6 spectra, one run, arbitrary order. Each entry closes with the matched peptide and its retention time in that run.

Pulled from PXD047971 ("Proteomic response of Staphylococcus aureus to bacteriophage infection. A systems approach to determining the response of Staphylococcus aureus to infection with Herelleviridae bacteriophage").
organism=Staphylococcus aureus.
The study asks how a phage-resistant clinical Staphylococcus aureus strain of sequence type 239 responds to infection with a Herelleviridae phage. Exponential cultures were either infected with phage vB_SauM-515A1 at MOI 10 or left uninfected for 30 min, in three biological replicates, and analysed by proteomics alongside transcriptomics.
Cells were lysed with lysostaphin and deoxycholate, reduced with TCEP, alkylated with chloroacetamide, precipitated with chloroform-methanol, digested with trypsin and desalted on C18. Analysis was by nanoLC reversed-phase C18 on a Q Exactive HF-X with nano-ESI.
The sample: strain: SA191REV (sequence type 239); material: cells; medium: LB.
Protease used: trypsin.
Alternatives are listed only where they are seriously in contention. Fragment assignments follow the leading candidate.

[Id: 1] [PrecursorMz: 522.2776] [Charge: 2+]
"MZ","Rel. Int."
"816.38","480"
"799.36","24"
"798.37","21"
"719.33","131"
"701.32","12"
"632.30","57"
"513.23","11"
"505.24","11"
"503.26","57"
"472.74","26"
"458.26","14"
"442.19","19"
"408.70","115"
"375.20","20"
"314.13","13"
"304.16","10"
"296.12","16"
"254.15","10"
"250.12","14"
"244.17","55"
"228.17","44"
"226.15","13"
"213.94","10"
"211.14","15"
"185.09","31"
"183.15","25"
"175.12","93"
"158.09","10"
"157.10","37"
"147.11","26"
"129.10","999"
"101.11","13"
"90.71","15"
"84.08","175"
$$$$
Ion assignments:
175.12 → y1 +R
304.16 → y2 +E
375.20 → y3 +A
503.26 → y4 +Q
632.30 → y5 +E
719.33 → y6 +S
816.38 → y7 +P
408.70 → y7++
472.74 → y8++ +K
228.17 → b2 +VK
158.09 → y1-NH3
701.32 → y6-H2O
798.37 → y7-H2O
799.36 → y7-NH3
211.14 → b2-NH3
157.10 → int. PS-CO
185.09 → int. PS
226.15 → int. KP
296.12 → int. PSE-H2O
314.13 → int. PSE
442.19 → int. PSEQ
513.23 → int. PSEQA
84.08 → K-NH3 immonium
101.11 → K immonium
Sequence: VKPSEQAER (0.99)
Retention time: 28.0 min

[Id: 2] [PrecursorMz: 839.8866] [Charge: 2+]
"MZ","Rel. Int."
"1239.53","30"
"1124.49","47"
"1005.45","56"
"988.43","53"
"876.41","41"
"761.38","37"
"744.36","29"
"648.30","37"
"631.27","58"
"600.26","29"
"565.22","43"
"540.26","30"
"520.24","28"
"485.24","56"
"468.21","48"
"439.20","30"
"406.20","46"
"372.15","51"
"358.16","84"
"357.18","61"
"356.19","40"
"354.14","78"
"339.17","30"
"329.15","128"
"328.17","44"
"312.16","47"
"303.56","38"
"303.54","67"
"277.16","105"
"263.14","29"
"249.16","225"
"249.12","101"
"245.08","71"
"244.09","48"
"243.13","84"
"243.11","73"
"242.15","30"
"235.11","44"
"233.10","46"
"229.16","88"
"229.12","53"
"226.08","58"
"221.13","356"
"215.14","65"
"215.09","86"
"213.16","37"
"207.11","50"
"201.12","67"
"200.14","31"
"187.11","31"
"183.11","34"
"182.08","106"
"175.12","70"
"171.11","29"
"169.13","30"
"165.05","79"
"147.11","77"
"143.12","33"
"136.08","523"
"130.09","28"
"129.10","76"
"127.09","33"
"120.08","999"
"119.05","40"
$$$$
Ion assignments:
182.08 → y1 +Y
329.15 → y2 +F
277.16 → b2 +YI
406.20 → b3 +E
520.24 → b4 +N
648.30 → b5 +Q
761.38 → b6 +L
876.41 → b7 +D
1005.45 → b8 +E
631.27 → b5-NH3
744.36 → b6-NH3
988.43 → b8-NH3
249.16 → a2
201.12 → int. LD-CO
215.09 → int. MT-H2O
215.14 → int. IE-CO
221.13 → int. TF-CO
226.08 → int. EN-H2O
229.12 → int. LD
233.10 → int. MT
242.15 → int. QL
243.11 → int. NQ
243.13 → int. IE
244.09 → int. EN
245.08 → int. DE
249.12 → int. TF
339.17 → int. IEN-H2O
354.14 → int. ENQ-H2O
356.19 → int. NQL
357.18 → int. IEN
358.16 → int. LDE
372.15 → int. ENQ
485.24 → int. IENQ
120.08 → F immonium
136.08 → Y immonium
Sequence: YIENQLDELMTFY (0.99)
Retention time: 117.0 min

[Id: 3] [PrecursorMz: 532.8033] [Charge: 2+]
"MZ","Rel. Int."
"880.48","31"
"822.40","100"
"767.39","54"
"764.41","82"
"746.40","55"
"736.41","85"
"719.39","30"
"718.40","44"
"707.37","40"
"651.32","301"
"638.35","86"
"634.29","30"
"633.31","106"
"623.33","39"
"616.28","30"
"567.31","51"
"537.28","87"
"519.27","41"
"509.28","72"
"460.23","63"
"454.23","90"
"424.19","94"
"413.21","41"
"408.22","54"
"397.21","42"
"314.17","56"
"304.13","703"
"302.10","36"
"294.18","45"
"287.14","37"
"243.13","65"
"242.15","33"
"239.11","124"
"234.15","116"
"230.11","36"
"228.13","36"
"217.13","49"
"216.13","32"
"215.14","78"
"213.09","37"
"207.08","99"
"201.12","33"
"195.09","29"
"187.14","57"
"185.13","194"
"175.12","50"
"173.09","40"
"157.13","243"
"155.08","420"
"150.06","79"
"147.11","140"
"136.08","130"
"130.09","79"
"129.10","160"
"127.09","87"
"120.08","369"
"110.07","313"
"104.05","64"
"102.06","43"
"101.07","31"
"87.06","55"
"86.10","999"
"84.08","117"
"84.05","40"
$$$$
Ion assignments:
147.11 → y1 +K
234.15 → y2 +S
397.21 → y3 +Y
454.23 → y4 +G
567.31 → y5 +L
638.35 → y6 +A
767.39 → y7 +E
880.48 → y8 +L
185.13 → b2 +LA
129.10 → y1-H2O
130.09 → y1-NH3
216.13 → y2-H2O
157.13 → a2
242.15 → int. ALG
314.17 → int. ALE
84.05 → E-H2O immonium
84.08 → K-NH3 immonium
86.10 → L/I immonium
102.06 → E immonium
136.08 → Y immonium
Sequence: LALEALGYSK (0.99)
Retention time: 73.2 min

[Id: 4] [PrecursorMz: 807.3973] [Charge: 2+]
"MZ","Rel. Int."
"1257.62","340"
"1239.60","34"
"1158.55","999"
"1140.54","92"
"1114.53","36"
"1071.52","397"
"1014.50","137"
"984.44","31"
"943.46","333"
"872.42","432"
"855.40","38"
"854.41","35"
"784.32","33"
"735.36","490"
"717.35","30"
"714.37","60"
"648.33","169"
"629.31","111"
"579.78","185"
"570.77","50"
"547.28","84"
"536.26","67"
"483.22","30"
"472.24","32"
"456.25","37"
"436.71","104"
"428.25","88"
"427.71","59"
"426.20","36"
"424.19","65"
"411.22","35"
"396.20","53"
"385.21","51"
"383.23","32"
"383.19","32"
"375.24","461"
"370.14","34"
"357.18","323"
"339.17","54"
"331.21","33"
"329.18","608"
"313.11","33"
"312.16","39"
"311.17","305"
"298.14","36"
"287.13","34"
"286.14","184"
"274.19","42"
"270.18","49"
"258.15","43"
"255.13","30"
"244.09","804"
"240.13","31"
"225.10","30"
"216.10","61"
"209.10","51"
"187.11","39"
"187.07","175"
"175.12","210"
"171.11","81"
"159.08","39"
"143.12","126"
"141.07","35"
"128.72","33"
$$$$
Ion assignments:
175.12 → y1 +R
274.19 → y2 +V
375.24 → y3 +T
547.28 → y5 +GD
648.33 → y6 +T
735.36 → y7 +S
872.42 → y8 +H
436.71 → y8++
943.46 → y9 +A
472.24 → y9++
1014.50 → y10 +A
1071.52 → y11 +G
536.26 → y11++
1158.55 → y12 +S
579.78 → y12++
1257.62 → y13 +V
629.31 → y13++
714.37 → y15++ +GL
187.07 → b2 +AD
244.09 → b3 +G
357.18 → b4 +L
456.25 → b5 +V
717.35 → y7-H2O
854.41 → y8-H2O
855.40 → y8-NH3
427.71 → y8-H2O++
1140.54 → y12-H2O
570.77 → y12-H2O++
1239.60 → y13-H2O
339.17 → b4-H2O
159.08 → a2
216.10 → a3
329.18 → a4
428.25 → a5
143.12 → int. GL-CO
171.11 → int. GL
187.11 → int. VS
209.10 → int. AH
225.10 → int. HS
270.18 → int. GLV
286.14 → int. DGL
287.13 → int. SGAA
385.21 → int. DGLV
Sequence: ADGLVSGAAHSTGDTVR (0.99)
Retention time: 46.0 min

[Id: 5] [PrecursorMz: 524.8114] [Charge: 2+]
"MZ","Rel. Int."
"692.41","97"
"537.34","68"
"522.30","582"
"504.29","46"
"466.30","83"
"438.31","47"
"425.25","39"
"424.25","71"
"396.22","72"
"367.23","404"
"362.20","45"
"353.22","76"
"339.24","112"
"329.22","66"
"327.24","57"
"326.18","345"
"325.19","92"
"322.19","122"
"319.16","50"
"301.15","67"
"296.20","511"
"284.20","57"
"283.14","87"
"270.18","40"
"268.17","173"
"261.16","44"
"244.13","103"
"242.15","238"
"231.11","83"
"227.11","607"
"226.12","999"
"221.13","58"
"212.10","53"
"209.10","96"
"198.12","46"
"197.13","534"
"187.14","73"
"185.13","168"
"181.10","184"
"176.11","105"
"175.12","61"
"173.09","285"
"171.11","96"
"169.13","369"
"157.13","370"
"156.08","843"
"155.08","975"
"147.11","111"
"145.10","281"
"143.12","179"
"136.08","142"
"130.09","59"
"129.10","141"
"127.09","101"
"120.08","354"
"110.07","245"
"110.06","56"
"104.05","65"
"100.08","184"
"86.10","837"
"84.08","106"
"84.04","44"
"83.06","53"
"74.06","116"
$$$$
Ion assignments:
156.08 → y1 +H
227.11 → y2 +A
326.18 → y3 +V
425.25 → y4 +V
522.30 → y5 +P
692.41 → y7 +GI
173.09 → b2 +AT
244.13 → b3 +A
209.10 → y2-H2O
155.08 → b2-H2O
226.12 → b3-H2O
396.22 → b5-H2O
145.10 → a2
143.12 → int. IG-CO
157.13 → int. AI-CO
169.13 → int. PV-CO
171.11 → int. IG
185.13 → int. AI
197.13 → int. PV
242.15 → int. AIG
268.17 → int. GIP
270.18 → int. VVA
284.20 → int. IGI
296.20 → int. PVV
367.23 → int. GIPV
74.06 → T immonium
86.10 → L/I immonium
110.07 → H immonium
Sequence: ATAIGIPVVAH (0.99)
Retention time: 74.4 min

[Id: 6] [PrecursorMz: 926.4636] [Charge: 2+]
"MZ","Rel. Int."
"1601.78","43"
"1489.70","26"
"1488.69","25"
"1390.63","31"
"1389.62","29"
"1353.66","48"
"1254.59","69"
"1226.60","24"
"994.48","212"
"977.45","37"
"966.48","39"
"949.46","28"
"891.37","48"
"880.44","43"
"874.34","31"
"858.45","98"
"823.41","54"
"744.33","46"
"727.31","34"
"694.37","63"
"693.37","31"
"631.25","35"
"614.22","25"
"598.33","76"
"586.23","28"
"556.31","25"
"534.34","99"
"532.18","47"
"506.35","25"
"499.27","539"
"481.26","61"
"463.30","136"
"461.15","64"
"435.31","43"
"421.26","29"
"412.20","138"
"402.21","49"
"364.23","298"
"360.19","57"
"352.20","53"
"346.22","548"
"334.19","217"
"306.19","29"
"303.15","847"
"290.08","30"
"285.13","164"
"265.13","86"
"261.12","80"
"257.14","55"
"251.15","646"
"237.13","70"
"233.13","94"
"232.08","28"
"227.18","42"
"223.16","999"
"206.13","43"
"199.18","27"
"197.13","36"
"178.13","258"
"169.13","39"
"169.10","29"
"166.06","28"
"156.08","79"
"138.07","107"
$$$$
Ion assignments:
303.15 → y2 +HF
402.21 → y3 +V
499.27 → y4 +P
598.33 → y5 +V
858.45 → y7 +PY
1389.62 → y12
1488.69 → y13 +V
1601.78 → y14 +I
251.15 → b2 +HI
364.23 → b3 +I
463.30 → b4 +V
534.34 → b5 +A
694.37 → b6 +C(cam)
823.41 → b7 +E
880.44 → b8 +G
994.48 → b9 +N
1254.59 → b11 +PY
1353.66 → b12 +V
285.13 → y2-H2O
481.26 → y4-H2O
346.22 → b3-H2O
977.45 → b9-NH3
223.16 → a2
435.31 → a4
506.35 → a5
966.48 → a9
1226.60 → a11
169.13 → int. VP-CO
197.13 → int. VP
199.18 → int. II-CO
227.18 → int. II
232.08 → int. AC(cam)
233.13 → int. PY-CO
237.13 → int. VH
261.12 → int. PY
290.08 → int. C(cam)E
334.19 → int. PVH
360.19 → int. PYV
461.15 → int. C(cam)EGN
556.31 → int. PYVPV
693.37 → int. PYVPVH
1390.63 → y12 isotope
1489.70 → y13 isotope
Sequence: HIIVAC(cam)EGNPYVPVHF (0.99)
Retention time: 84.4 min